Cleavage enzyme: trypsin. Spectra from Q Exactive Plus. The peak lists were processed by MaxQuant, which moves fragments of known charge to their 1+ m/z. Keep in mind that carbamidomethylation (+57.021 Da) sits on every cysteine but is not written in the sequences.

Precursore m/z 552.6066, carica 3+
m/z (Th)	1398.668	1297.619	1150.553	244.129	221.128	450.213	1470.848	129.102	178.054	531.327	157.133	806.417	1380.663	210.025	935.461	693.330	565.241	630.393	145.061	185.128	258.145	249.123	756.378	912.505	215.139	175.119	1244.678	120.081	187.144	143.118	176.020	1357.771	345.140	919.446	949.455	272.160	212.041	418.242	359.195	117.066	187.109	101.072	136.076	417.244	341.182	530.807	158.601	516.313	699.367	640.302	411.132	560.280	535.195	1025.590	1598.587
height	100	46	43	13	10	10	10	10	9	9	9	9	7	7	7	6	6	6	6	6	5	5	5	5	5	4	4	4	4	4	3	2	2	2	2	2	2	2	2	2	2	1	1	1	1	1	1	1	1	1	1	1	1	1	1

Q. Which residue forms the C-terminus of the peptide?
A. R (arginine).

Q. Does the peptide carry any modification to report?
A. None to report.

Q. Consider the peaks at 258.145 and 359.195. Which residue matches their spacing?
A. The difference is 101.050, which corresponds to threonine (T), residue mass 101.048.

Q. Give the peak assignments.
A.
175.119: y1 +R
450.213: y4 +SGM
565.241: y5 +D
693.330: y6 +K
806.417: y7 +L
935.461: y8 +E
1150.553: y10 +SQ
1297.619: y11 +F
1398.668: y12 +T
756.378: y13^2+ +I
145.061: b2 +SG
258.145: b3 +I
359.195: b4 +T
640.302: y11-18^2+
1380.663: y12-18
341.182: b4-18
117.066: a2
187.144: internal IT-28
215.139: internal IT
221.128: internal TF-28
244.129: internal KD
249.123: internal TF
272.160: internal GIT
345.140: internal SQE
101.072: imm Q
120.081: imm F

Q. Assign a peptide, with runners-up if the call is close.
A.
#1 SGITFSQELKDSGMR [confident]

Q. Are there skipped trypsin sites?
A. 1; cleavage was missed after K10.

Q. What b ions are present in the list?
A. b2, b3 and b4.

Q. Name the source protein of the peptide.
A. 3-oxoacyl-[acyl-carrier-protein] synthase 1 (fabB, P0A953), residues 31 to 45.